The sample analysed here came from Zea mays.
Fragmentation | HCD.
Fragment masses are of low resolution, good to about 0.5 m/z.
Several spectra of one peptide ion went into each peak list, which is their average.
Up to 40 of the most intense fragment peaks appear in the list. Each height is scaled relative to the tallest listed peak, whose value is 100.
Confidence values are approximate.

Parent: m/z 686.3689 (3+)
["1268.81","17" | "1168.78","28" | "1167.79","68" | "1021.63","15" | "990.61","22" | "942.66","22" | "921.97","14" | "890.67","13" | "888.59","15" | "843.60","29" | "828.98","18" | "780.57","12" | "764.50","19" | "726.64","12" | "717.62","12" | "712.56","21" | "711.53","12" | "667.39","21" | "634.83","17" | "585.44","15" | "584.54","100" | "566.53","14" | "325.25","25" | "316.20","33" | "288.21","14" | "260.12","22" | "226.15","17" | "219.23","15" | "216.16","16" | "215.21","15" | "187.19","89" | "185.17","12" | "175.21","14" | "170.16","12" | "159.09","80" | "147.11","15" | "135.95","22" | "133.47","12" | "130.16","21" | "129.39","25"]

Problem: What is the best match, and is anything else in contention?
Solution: TLWEMQTPQVMKPNLLK 99%

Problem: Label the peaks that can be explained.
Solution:
m/z 147.11: y1
m/z 712.56: y6
m/z 843.60: y7
m/z 942.66: y8
m/z 1167.79: y10
m/z 1268.81: y11
m/z 634.83: y11++
m/z 764.50: y13++
m/z 828.98: y14++
m/z 921.97: y15++
m/z 215.21: b2
m/z 566.53: y5-H2O
m/z 187.19: a2
m/z 584.54: y5 or y10++
m/z 890.67: b15-H2O++ or b7
m/z 159.09: immonium W
m/z 1168.78: y10 isotope

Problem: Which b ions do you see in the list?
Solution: b2.

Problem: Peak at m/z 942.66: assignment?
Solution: For m/z 942.66, the assignment is y8: the last 8 residues (VMKPNLLK), charge 1+.

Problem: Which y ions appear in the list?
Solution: y1, y6, y7, y8, y10, y11, y13, y14 and y15.